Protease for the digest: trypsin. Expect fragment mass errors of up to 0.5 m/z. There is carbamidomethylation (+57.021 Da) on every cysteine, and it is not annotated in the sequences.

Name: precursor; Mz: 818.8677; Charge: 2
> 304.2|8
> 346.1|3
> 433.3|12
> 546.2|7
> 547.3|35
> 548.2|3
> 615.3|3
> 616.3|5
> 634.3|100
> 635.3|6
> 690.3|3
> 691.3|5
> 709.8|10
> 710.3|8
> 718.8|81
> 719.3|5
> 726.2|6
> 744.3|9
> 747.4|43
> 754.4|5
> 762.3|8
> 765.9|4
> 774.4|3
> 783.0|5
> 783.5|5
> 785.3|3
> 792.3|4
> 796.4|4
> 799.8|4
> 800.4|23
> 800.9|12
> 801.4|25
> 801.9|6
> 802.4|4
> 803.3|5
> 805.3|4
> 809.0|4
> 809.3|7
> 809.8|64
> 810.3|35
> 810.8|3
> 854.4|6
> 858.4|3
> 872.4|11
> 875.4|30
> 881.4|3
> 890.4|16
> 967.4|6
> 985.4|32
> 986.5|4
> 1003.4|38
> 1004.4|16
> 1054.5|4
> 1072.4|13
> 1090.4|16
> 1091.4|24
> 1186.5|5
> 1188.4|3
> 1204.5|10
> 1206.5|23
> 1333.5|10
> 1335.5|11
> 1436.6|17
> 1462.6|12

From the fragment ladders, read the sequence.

Neutral mass 1635.721 Da (precursor m/z 818.8677, 2+).

Series: y; read from: C-terminus; start: water plus a proton (19.018):
y2 304.2: +285.2 = maybe E + R, or V + W; order not shown
y3 433.3: +129.1 = E
y4 547.3: +114.0 = N
y5 634.3: +87.0 = S
y6 747.4: +113.1 = L/I
y7 875.4: +128.0 = K/Q
y9 1091.4: +216.0 = maybe D + T, or E + S; order not shown
y10 1206.5: +115.1 = D
y11 1335.5: +129.0 = E
y12 1436.6: +101.1 = T
Delta mass, final y ion to intact peptide (MH+): 200.1 = maybe A + E, or L/I + S, or T + V; order not shown

b series, N-terminal residue first, counted from a proton (1.007):
b? 546.2: +545.2 = a gap, not read here
b? 762.3: +216.1 = maybe D + T, or E + S; order not shown
b? 890.4: +128.1 = K/Q
b? 1003.4: +113.0 = L/I
b? 1090.4: +87.0 = S
b? 1204.5: +114.1 = N
b? 1333.5: +129.0 = E
b? 1462.6: +129.1 = E
Last b ion to whole peptide (MH+, less water): 156.1 = R

These steps get as far as <200.1>TED<216.1>(K/Q)LSNEER, leaving the gaps open. L stands for leucine or isoleucine, which have the same mass.

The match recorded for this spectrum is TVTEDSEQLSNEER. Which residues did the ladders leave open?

- TV: calculated 200.116, observed 200.1
- SE: calculated 216.075, observed 216.1
Whole peptide: calculated 1635.722 Da, measured 1635.721.

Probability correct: 99%
Interpreted peaks: y(5) at 634.3, y(12) 2+ at 718.8, prec-H2O 2+ at 809.8, y(6) at 747.4, b(9) at 1003.4, y(4) at 547.3, b(9)-H2O at 985.4, y(7) at 875.4, y(9) at 1091.4, y(10) at 1206.5, y(12) at 1436.6, b(8) at 890.4, b(10) at 1090.4, b(10)-H2O at 1072.4, b(13) at 1462.6, y(3) at 433.3, b(8)-H2O at 872.4, y(11) at 1335.5, y(12)-H2O 2+ at 709.8, b(11) at 1204.5, b(12) at 1333.5, b(7)-H2O at 744.3, b(7) at 762.3, y(2) at 304.2, b(5) at 546.2, y(5) 13C at 635.3, b(11)-H2O at 1186.5, y(7)-NH3 at 858.4, y(4) 13C at 548.2, b(6)-H2O at 615.3, y(10)-H2O at 1188.4